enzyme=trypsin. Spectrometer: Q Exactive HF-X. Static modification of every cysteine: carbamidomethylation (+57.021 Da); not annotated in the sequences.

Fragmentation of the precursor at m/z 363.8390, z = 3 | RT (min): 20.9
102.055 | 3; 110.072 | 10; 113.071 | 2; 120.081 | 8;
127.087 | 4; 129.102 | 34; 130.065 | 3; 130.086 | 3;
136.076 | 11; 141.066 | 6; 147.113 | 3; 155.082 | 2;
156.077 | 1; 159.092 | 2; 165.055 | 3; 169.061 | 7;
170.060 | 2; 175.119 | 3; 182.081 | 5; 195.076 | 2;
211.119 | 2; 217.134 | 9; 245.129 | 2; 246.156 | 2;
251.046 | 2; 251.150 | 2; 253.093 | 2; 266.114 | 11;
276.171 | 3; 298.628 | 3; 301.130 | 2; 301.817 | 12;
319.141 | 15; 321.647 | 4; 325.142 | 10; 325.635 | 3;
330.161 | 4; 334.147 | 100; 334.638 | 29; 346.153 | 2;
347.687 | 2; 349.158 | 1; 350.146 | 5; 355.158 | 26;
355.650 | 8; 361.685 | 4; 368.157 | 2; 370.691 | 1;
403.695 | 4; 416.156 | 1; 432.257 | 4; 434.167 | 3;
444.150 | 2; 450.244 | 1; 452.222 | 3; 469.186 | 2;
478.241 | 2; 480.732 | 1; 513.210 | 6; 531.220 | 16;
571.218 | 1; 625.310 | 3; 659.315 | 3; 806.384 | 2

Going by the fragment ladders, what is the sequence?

The precursor at m/z 363.8390 with charge 3+ has a neutral mass of 1088.495 Da.

y ladder as read from the C-terminus, with water plus a proton (19.018) as the base:
y1 182.081: +163.063 = Y
y2 319.141: +137.060 = H
y3 434.167: +115.026 = D
y4 531.220: +97.053 = P
y5 659.315: +128.095 = K
y6 806.384: +147.069 = F
Delta (MH+ - last y): 283.12 = a gap (could be P + W, in either order)

Combined: [283.12 Da]FKPDHY. These steps give only the mass of each gap.

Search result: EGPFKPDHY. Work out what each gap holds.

EGP accounts for the 283.12 gap (calc. 283.117).
Its calculated mass is 1088.493 Da, and the precursor gives 1088.495.

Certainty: 0.99
Interpreted peaks:
102.06,a1
110.07,Imm-H
120.08,Imm-F
136.08,Imm-Y
169.06,b2-H2O
182.08,y1
266.11,y4²⁺
301.13,y2-H2O
301.82,y7³⁺
319.14,y2
321.65,y5-NH3²⁺
330.16,y5²⁺
350.15,internal PDH
403.70,y6²⁺
416.16,y3-H2O
434.17,y3
452.22,y7²⁺
478.24,internal KPDH
480.73,y8²⁺
513.21,y4-H2O
531.22,y4
659.32,y5
806.38,y6